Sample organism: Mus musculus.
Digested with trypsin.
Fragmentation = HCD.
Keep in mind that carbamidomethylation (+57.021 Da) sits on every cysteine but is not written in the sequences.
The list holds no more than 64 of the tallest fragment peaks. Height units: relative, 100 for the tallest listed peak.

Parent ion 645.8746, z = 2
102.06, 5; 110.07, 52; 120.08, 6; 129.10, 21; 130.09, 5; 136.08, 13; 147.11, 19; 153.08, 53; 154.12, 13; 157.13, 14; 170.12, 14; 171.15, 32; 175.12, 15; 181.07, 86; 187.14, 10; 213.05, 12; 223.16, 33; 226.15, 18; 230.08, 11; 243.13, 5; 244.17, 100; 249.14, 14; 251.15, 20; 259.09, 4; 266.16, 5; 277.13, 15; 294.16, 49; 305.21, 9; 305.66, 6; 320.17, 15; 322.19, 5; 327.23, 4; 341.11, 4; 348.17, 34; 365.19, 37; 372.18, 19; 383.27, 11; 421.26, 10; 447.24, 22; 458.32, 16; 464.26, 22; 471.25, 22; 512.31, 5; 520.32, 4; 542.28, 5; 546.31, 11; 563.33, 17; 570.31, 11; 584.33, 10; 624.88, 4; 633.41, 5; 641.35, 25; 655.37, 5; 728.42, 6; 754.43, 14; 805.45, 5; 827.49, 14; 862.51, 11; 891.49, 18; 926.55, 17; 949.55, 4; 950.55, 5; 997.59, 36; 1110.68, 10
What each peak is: [(147.11, "y1 +K"), (244.17, "y2 +P"), (728.42, "y6"), (827.49, "y7 +V"), (926.55, "y8 +V"), (997.59, "y9 +A"), (1110.68, "y10 +I"), (181.07, "b1 +[Carbamyl]-H"), (294.16, "b2 +I"), (365.19, "b3 +A"), (464.26, "b4 +V"), (563.33, "b5 +V"), (805.45, "b7 +LE"), (129.10, "y1-H2O"), (130.09, "y1-NH3"), (226.15, "y2-H2O"), (153.08, "a1"), (266.16, "a2"), (243.13, "int. LE"), (259.09, "int. EE"), (372.18, "int. LEE"), (383.27, "int. IAVV"), (471.25, "int. VLEE"), (102.06, "imm(E)"), (110.07, "imm(H)")]
ID: [Carbamyl]-HIAVVLEEIPK
P(correct): 0.90
Competing matches: nothing close
Formula: C59H99N15O17 | Bond coverage: 8 of 10 | Observed mass: 1289.735 Da | Order not fixed by the main ion series: L6-E7, E8-I9